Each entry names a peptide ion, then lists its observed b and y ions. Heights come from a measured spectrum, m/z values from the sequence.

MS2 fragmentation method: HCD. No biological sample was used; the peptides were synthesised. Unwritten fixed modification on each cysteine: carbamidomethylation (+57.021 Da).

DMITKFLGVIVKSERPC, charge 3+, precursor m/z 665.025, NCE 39
179.048 13 y1
247.075 51 b2
276.101 21 y2
360.159 11 b3
388.690 16 y6++
432.202 10 y3
438.224 5 y7++
461.206 9 b4
494.766 5 y8++
561.245 13 y4
572.811 7 y10++
589.301 3 b5
629.353 10 y11++
648.277 100 y5
702.887 19 y12++
736.370 8 b6
766.935 12 y13++
776.372 89 y6
817.458 11 y14++
849.454 4 b7
874.000 2 y15++
875.440 67 y7
906.475 13 b8
988.524 41 y8
1005.544 9 b9
1087.593 7 y9
1144.614 31 y10
1257.698 14 y11
1404.767 8 y12

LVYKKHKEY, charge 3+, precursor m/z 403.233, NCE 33
182.081 31 y1
213.160 17 b2
416.737 50 y6++
439.219 33 y3
498.269 100 y7++
547.803 49 y8++
576.278 55 y4
704.373 68 y5
832.468 65 y6

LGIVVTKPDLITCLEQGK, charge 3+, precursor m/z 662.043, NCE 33
147.113 27 y1
171.113 29 b2
204.134 28 y2
284.197 71 b3
332.193 26 y3
367.679 6 y6++
383.265 19 b4
418.203 7 y7++
461.235 24 y4
574.320 25 y5
637.326 18 y11++
701.374 25 y12++
734.350 38 y6
751.898 25 y13++
801.432 49 y14++
835.398 82 y7
850.966 40 y15++
936.019 27 y17++
948.482 18 y8
1036.640 16 b10
1061.566 8 y9
1176.593 6 y10
1273.646 100 y11

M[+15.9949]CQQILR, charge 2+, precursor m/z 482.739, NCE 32
175.119 57 y1
288.203 62 y2
308.073 26 b2
329.206 1 y5++
401.287 42 y3
409.221 7 y6++
436.132 11 b3
529.346 76 y4
564.190 9 b4
657.404 100 y5
677.275 4 b5
817.435 51 y6

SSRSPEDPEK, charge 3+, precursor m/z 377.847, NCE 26
147.113 19 y1
175.071 7 b2
187.108 11 y3++
209.606 6 b4++
258.132 20 b5++
276.155 8 y2
322.654 14 b6++
331.172 7 b3
357.669 5 y6++
373.208 100 y3
380.167 11 b7++
418.204 35 b4
479.235 13 y8++
488.235 28 y4
522.751 40 y9++
617.278 8 y5
644.300 14 b6
714.330 2 y6
759.327 12 b7

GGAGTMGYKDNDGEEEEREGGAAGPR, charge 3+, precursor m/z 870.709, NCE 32
175.119 10 y1
186.087 8 b3
243.109 9 b4
329.193 5 y3
344.156 9 b5
435.731 15 y9++
471.267 4 y5
500.252 28 y10++
564.773 11 y11++
585.310 17 y7
629.295 13 y12++
677.272 7 b14++
714.353 10 y8
722.327 100 y14++
779.840 10 y15++
836.862 38 y16++
894.375 54 y17++
958.422 44 y18++
1039.954 22 y19++
1068.465 59 y20++
1133.985 18 y21++
1167.474 9 b12

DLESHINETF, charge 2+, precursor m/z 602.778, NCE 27
166.086 100 y1
229.118 28 b2
267.134 44 y2
358.161 4 b3
396.177 2 y3
405.193 2 b7++
445.193 1 b4
469.714 13 b8++
488.722 5 y8++
510.219 1 y4
520.238 12 b9++
582.252 14 b5
695.336 19 b6
760.362 1 y6
809.379 21 b7
847.394 6 y7
938.421 64 b8
976.437 13 y8
1039.469 32 b9

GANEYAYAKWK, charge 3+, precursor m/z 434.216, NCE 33
129.066 74 b2
147.113 100 y1
231.147 6 y3++
243.109 11 b3
266.666 7 y4++
333.192 87 y2
348.197 24 y5++
383.716 46 y6++
461.287 28 y3
465.248 24 y7++
529.769 8 y8++
532.324 76 y4
586.790 10 y9++
695.388 75 y5
766.425 76 y6
929.488 39 y7
1058.531 4 y8

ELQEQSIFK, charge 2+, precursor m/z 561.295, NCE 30
147.113 30 y1
243.134 13 b2
294.181 66 y2
311.682 1 y5++
371.193 6 b3
407.265 13 y3
440.232 14 y7++
494.297 56 y4
496.774 5 y8++
500.235 1 b4
622.356 44 y5
751.398 100 y6
828.410 1 b7
879.457 70 y7
992.541 3 y8

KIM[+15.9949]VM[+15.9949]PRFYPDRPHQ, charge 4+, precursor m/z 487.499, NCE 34
147.076 100 y1
242.186 10 b2
269.148 7 y4++
284.135 9 y2
375.188 13 y6++
381.188 4 y3
444.743 6 b7++
520.258 4 y12+++
537.289 12 y4
555.286 8 b13+++
569.269 6 y13+++
599.809 6 b9++
600.973 36 b14+++
606.964 14 y14+++
652.316 7 y5
656.831 27 y10++
730.349 21 y11++
749.369 31 y6
779.883 23 y12++
853.401 12 y13++

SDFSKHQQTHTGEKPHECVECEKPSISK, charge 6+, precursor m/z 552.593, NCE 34
147.113 29 y1
203.066 45 b2
234.145 38 y2
266.160 22 y5++
330.208 3 y6++
347.229 10 y3
350.135 5 b3
415.693 3 b7++
434.261 12 y4
474.745 11 y8++
530.246 7 b9++
531.314 100 y5
539.266 10 y9++
567.264 12 y14+++
588.800 5 y10++
598.776 6 b10++
649.300 8 b11++
659.409 12 y6
668.815 5 y11++
671.984 15 y17+++
705.666 16 y18+++
712.317 4 b18+++
733.337 15 y12++
742.332 11 b13++
745.340 10 b19+++
751.353 6 y19+++
801.866 8 y13++
830.379 5 b7
841.697 4 b21+++
850.393 10 y14++
884.712 4 b22+++
948.482 5 y8
1007.472 4 y17++
1077.525 5 y9